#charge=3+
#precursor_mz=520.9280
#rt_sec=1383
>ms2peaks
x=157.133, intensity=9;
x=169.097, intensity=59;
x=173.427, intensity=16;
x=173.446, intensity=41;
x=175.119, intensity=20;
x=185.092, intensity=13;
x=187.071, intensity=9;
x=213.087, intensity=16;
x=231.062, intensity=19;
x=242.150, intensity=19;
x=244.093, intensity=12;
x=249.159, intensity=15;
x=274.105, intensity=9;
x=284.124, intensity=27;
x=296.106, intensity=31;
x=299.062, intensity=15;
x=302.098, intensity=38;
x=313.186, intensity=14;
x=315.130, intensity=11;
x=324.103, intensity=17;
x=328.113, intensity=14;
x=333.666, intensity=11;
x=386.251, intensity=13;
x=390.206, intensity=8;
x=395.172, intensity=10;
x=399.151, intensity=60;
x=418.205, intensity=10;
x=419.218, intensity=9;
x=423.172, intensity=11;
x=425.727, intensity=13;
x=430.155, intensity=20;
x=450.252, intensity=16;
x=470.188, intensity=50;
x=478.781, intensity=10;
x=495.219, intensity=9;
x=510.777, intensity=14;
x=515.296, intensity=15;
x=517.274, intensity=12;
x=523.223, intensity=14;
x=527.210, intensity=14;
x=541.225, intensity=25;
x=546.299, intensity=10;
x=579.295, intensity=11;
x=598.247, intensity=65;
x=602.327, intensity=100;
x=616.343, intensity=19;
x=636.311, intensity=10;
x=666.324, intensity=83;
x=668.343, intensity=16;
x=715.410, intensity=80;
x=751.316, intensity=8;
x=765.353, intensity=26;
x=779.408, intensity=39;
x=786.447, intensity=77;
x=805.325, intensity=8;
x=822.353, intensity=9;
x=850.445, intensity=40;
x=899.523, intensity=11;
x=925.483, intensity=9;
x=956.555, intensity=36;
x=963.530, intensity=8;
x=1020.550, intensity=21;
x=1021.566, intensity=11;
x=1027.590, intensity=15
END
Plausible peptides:
1. [+26.0157]-AADDAAGLAISEKM[+15.9949]R | good
Modified residues: an acetaldehyde adduct on the N-terminus and oxidation on M14
Monoisotopic mass: 1559.7614 Da
Precursor mass error: +0.5 ppm
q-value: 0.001
Taxon: Clostridioides difficile
Fragment annotation: b2 = 169.10, y1 = 175.12, int. AD = 187.07, int. DD = 231.06, int. AGL = 242.15, b3 = 284.12, int. ADD = 302.10, int. AAGL = 313.19, int. DAAG = 315.13, y5++ = 333.67, y3-CH4SO = 386.25, y6++ = 390.21, b4 = 399.15, y7++ = 425.73, y3 = 450.25, b5 = 470.19, y9-CH4SO++ = 478.78, y9++ = 510.78, y4-CH4SO = 515.30, b6 = 541.23, y10++ = 546.30, y4 = 579.30, b7 = 598.25, y5-CH4SO = 602.33, y5 = 666.32, y6-CH4SO = 715.41, y6 = 779.41, y7-CH4SO = 786.45, y7 = 850.45, y9-CH4SO = 956.56, y8 = 963.53, y9 = 1020.55, y10-CH4SO = 1027.59

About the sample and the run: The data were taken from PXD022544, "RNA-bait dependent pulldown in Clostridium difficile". Taxonomy: Clostridioides difficile 630. Bait RNAs coupled to adaptor-biotin streptavidin Dynabeads M-270; lysate applied, washed, eluted with LDS sample buffer; LC-MS/MS on Orbitrap Fusion. Peptides were produced with trypsin as the protease. Spectra were recorded on Orbitrap Fusion using HCD fragmentation.